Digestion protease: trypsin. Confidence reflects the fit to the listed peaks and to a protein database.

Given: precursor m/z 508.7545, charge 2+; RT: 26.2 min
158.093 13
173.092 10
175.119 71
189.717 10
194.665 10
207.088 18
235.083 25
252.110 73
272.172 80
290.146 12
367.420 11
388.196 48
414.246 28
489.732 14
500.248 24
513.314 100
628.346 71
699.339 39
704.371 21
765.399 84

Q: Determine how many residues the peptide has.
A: 9 residues.

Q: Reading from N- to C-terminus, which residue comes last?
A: R = arginine.

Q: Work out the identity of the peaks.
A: y(1) (175.12), y(4) (414.25), y(5) (513.31), y(6) (628.35), y(7) (765.40), b(2) (252.11), y(1)-NH3 (158.09), b(2)-NH3 (235.08)

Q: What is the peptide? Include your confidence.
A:
#1 HNHDVPAAR	near certain